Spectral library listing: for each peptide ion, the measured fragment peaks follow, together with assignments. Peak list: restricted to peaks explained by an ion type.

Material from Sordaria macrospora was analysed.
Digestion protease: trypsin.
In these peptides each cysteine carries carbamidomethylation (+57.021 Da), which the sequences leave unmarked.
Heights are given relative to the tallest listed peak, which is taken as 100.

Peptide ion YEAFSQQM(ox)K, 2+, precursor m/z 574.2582
136.08:100.0 Imm-Y
265.12:84.5 a2
293.11:64.6 b2
791.41:39.8 y7-CH4SO
855.40:39.2 y7
637.30:27.9 y5
129.10:24.3 y1-H2O
364.15:22.1 b3
84.08:20.1 Imm-K-NH3
784.35:18.2 y6
720.36:14.6 y6-CH4SO
120.08:14.0 Imm-F
216.10:11.2 int SQ
294.15:8.2 y2
130.09:5.7 y1-NH3
102.05:5.6 Imm-E
147.11:5.5 y1
84.04:4.7 Imm-E-H2O
101.07:4.0 Imm-Q
984.44:3.9 y8
550.27:3.5 y4
Conf.: confident

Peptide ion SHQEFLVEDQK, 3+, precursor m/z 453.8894
629.27:100.0 b5
618.31:96.7 y5
482.20:89.7 b4
519.24:80.5 y4
120.08:76.9 Imm-F
258.14:45.3 y2-NH3
742.35:42.4 b6
275.17:39.0 y2
225.10:34.1 b2
390.20:29.2 y3
501.23:27.4 y4-H2O
601.27:24.5 a5
353.16:23.5 b3
257.16:22.6 y2-H2O
129.10:18.0 y1-H2O
731.39:17.0 y6
405.18:16.3 int QEF
229.12:12.4 int VE
147.11:12.3 y1
611.26:9.5 b5-H2O
101.07:9.1 Imm-Q
244.09:8.8 int DQ
201.12:8.6 int VE-CO
258.11:7.8 int QE
102.06:7.5 Imm-E
344.15:7.2 int VED
185.16:7.0 int LV-CO
612.24:6.8 b5-NH3
227.07:6.6 int ED-H2O
714.36:6.4 a6
110.07:6.2 Imm-H
724.34:4.8 b6-H2O
130.09:4.2 y1-NH3
387.17:4.0 int QEF-H2O
502.22:3.3 y4-NH3
472.20:3.0 int VEDQ
309.66:2.9 y5²⁺
213.16:2.9 int LV
315.14:2.8 b5²⁺
241.60:2.7 b4²⁺
725.33:2.6 b6-NH3
266.12:2.6 int HQ
335.14:2.3 b3-H2O
465.17:2.3 b4-NH3
245.08:2.2 int ED
464.19:2.1 b4-H2O
372.19:1.8 y3-H2O
207.09:1.7 b2-H2O
197.10:1.6 a2
233.09:1.6 b4-NH3²⁺
216.10:1.1 int DQ-CO
217.08:1.1 int ED-CO
Conf.: confident

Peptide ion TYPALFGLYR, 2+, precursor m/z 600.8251
936.53:100.0 y8
237.12:96.2 a2
768.44:68.8 y6
839.47:54.5 y7
655.36:54.1 y5
169.10:48.1 int PA
508.29:32.5 y4
141.10:24.9 int PA-CO
468.77:21.1 y8²⁺
282.18:19.4 int PAL
136.08:9.9 Imm-Y
265.12:9.7 b2
175.12:5.9 y1
919.50:3.7 y8-NH3
429.25:3.1 int PALF
638.33:2.5 y5-NH3
338.18:1.9 y2
451.26:1.8 y3
321.16:1.7 y2-NH3
751.41:1.4 y6-NH3
86.10:1.3 Imm-L/I
Conf.: confident